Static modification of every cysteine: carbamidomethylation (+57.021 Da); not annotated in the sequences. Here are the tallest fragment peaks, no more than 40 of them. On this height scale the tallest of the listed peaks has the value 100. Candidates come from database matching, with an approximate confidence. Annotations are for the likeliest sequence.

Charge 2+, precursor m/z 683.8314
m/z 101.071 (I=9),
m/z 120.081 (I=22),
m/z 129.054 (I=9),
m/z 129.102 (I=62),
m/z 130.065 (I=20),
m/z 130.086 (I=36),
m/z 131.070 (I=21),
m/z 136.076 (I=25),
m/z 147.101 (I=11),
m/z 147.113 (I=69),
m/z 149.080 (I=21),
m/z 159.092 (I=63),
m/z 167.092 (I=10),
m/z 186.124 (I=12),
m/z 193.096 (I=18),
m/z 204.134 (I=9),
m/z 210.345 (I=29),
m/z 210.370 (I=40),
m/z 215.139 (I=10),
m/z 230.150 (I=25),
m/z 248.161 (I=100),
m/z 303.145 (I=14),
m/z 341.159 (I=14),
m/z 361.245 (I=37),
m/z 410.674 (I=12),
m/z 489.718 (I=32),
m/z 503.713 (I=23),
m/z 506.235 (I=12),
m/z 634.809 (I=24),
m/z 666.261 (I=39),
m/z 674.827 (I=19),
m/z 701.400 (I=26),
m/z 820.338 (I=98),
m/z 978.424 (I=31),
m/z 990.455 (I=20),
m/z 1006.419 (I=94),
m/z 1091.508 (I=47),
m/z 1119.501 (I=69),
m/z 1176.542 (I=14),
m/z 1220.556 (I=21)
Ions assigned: no ion series assigned
Likeliest peptide: no reliable match
Measured neutral mass: 1365.648 Da

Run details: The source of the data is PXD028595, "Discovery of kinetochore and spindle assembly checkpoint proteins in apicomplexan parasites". The sample analysed here came from Plasmodium berghei anka. Sample conditions: strain: ANKA; extract: immunoprecipitation (on-bead digest). Note that the instrument was Q Exactive HF.